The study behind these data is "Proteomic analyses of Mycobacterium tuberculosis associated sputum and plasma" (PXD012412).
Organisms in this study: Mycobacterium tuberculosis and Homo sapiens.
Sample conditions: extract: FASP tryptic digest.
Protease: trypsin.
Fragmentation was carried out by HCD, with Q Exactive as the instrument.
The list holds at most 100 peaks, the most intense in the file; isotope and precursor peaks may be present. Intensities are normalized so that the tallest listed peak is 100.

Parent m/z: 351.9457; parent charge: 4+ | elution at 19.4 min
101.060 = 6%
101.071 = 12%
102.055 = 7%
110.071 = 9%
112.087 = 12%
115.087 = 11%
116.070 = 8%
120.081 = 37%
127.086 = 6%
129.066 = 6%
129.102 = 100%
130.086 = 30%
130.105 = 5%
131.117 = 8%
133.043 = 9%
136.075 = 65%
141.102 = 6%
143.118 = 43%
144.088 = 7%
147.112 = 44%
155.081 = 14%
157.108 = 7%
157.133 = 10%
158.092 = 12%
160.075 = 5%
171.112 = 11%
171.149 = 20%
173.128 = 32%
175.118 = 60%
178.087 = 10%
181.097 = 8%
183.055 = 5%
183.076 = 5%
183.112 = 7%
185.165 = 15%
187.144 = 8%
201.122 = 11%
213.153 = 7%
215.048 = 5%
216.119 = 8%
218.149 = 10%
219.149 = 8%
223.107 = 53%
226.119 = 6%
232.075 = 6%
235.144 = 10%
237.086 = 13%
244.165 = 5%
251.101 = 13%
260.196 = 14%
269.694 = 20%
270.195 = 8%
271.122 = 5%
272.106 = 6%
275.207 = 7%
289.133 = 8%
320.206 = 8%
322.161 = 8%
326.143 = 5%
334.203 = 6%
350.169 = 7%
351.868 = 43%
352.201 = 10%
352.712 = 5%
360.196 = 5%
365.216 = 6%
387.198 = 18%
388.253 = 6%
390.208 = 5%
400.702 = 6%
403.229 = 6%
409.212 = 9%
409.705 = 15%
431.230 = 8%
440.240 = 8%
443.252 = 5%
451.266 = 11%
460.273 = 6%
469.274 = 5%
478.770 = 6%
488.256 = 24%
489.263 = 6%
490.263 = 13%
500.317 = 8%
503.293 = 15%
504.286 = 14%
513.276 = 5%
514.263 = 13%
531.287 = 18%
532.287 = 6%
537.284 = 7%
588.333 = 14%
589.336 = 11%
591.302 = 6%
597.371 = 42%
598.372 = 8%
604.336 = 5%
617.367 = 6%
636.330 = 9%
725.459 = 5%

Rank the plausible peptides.
1. SYVVAC(+57.02)KPPQKK	99%

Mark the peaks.
imm. Q 101.071, y1-18 129.102, y1-17 130.086, y1-18+i 130.105, imm. C(cam) 133.043, imm. Y 136.075, y1 147.112, a2 223.107, b2 251.101, y2 275.207, b3 350.169, b4-18 431.230, y7(2+) 443.252, int(KPPQ) 451.266, y8(2+) 478.770, y4 500.317, y5 597.371, y5+i 598.372, y6 725.459

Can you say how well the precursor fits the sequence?
The theoretical m/z is 351.9472, which gives an error of -4.1 ppm.

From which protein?
Ribonuclease 7 (RNASE7, Q9H1E1, Homo sapiens), residues 129 to 140.